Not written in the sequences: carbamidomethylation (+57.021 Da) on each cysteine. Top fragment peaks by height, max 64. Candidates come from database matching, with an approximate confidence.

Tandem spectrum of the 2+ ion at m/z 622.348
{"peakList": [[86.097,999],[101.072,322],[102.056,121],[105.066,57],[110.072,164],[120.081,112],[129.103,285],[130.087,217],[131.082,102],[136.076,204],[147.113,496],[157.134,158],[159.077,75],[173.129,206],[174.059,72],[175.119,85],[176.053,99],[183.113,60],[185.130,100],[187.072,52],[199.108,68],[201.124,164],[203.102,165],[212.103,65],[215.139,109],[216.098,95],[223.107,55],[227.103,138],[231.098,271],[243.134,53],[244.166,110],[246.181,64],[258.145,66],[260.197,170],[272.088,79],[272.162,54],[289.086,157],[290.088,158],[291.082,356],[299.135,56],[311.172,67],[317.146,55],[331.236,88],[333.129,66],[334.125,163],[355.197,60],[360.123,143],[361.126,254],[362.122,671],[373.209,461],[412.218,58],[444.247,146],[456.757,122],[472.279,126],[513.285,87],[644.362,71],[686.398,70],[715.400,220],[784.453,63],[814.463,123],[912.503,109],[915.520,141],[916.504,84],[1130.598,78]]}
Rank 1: ISQTVASLAPEK (99%)
Molecular formula: C54H94N14O19
Matched intensity: 46%
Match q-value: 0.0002
Precursor neutral mass: 1242.681 Da
Residues the ladder does not order: S7-L8, P10-E11
Marked peaks: 86.097: immonium L/I | 101.072: immonium Q | 102.056: immonium E | 129.103: y1-H2O | 130.087: y1-NH3 | 147.113: y1 | 173.129: a2 | 183.113: b2-H2O | 201.124: b2 | 258.145: y2-H2O | 272.162: int(TVA) | 299.135: int(SQT-H2O) | 311.172: b3-H2O | 317.146: int(SQT) | 355.197: y3-H2O | 373.209: y3 | 412.218: b4-H2O | 444.247: y4 | 513.285: y10-H2O^2 | 644.362: y6 | 715.400: y7 | 814.463: y8 | 915.520: y9 | 1130.598: y11

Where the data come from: Proteins were subjected to digestion with trypsin. Fragmentation by HCD.